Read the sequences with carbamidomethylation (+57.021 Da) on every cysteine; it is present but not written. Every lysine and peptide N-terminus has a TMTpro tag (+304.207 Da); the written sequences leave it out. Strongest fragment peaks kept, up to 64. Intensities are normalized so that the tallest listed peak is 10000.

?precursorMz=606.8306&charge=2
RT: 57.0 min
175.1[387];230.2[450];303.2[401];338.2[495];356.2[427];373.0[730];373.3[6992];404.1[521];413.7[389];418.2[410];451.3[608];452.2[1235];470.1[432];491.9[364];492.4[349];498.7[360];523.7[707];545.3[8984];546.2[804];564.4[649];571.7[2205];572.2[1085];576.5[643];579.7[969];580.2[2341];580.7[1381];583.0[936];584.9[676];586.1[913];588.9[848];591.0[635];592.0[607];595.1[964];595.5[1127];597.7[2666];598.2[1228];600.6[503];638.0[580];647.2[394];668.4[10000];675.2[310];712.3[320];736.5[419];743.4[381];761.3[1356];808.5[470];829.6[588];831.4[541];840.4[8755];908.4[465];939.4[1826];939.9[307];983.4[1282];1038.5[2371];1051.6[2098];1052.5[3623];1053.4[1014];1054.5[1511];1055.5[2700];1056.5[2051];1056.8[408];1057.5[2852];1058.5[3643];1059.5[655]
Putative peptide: FTDGDVVR
Est. probability: 0.95
Modified residues: only the fixed ones
Formula: C47[13C]7H86N12[15N]2O17
Error: -0.4 ppm
Share of listed intensity explained: 48%
Backbone bonds with an ion: 5 of 7
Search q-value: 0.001
Source protein: Suppressor of fused-like domain-containing protein (KY5_5265, A0A291QFP9)
Species: Streptomyces formicae
Order not shown by the fragments: T2-D3, G4-D5
Peaks accounted for: {"175.1": "y1", "356.2": "y3-NH3", "373.3": "y3", "452.2": "b1", "545.3": "y5", "546.2": "y5+i", "597.7": "precursor-H2O^2", "668.4": "b3", "743.4": "y7-H2O", "761.3": "y7", "840.4": "b5", "939.4": "b6", "1038.5": "b7"}

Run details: The sample analysed here came from Streptomyces formicae. The sample: material: whole-cell biomass; medium: SFM agar; time: 5 days growth. The peptides result from digestion with trypsin. Instrument: Orbitrap Eclipse (fragmentation by CID). MS2 resolution: low (0.5 m/z tolerance).